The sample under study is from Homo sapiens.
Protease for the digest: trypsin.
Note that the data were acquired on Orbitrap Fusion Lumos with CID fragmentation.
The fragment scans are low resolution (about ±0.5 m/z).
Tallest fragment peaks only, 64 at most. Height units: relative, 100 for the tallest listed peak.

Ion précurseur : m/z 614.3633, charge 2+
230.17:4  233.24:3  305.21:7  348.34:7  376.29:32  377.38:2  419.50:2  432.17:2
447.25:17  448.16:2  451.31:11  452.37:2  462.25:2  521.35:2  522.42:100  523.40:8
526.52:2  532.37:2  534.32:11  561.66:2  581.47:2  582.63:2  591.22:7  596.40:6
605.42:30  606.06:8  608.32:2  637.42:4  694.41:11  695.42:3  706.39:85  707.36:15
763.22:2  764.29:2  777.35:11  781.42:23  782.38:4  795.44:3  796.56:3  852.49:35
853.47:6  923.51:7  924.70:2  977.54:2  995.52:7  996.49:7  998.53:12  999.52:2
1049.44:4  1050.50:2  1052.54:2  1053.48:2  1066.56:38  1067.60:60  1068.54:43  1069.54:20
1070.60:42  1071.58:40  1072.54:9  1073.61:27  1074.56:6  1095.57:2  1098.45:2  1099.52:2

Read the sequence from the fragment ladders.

Charge 2+ and m/z 614.3633 put the neutral mass of the precursor at 1226.712 Da.

We read the y series from the C-terminus, starting from water plus a proton (19.018):
y1 451.31: +432.29 = K(+304.21)
y2 522.42: +71.11 = A
y3 637.42: +115.00 = D
y4 694.41: +56.99 = G
y5 781.42: +87.01 = S
y6 852.49: +71.07 = A
From the last y ion to the whole peptide (MH+): 375.23 = A with the terminal +304.21

b ions: N-terminus first, starting mass one proton (1.007):
b1 376.29: +375.28 = A with the terminal +304.21
b2 447.25: +70.96 = A
b3 534.32: +87.07 = S
b4 591.22: +56.90 = G
b5 706.39: +115.17 = D
b6 777.35: +70.96 = A
Step from the last b ion to MH+ less water: 432.36 = K(+304.21)

The spectrum matches [+304.2071]-AASGDAK[+304.2071], whose calculated mass is 1226.712 Da.

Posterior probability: 0.99
Ion assignments:
348.34  a1
376.29  b1
377.38  b1 isotope
447.25  b2
448.16  b2 isotope
451.31  y1
452.37  y1 isotope
522.42  y2
523.40  y2 isotope
534.32  b3
591.22  b4
605.42  precursor-18^2
637.42  y3
694.41  y4
695.42  y4 isotope
706.39  b5
707.36  b5 isotope
777.35  b6
781.42  y5
782.38  y5 isotope
852.49  y6
853.47  y6 isotope